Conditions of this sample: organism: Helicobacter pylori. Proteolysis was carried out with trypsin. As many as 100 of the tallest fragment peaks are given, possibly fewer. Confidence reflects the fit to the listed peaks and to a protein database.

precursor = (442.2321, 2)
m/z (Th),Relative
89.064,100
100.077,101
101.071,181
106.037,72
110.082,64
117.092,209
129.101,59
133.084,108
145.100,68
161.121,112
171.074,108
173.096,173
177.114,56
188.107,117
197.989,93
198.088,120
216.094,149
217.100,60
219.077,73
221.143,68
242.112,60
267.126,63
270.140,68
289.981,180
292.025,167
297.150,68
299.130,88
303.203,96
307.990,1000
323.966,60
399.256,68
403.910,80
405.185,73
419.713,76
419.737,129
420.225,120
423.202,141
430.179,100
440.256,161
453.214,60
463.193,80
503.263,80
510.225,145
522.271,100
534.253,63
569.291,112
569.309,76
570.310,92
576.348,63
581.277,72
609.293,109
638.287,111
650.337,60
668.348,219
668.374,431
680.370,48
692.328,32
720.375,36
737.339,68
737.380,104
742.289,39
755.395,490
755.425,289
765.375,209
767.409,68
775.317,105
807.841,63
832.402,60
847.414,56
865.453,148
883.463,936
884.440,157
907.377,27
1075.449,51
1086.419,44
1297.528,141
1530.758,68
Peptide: (+57.02)-ASVEHGVK
Posterior probability: 75%
Other possibilities: other [25%]
Precursor neutral mass: 882.450 Da
Fragment matches:
883.463,precursor
755.395,y7
668.374,y6
101.071,a1
440.256,y4
216.094,b2
423.202,VEHG internal
198.088,b2-18
638.287,b6
737.380,y7-18
303.203,y3
569.309,y5
581.277,b5
297.150,b3-18
129.101,y1-18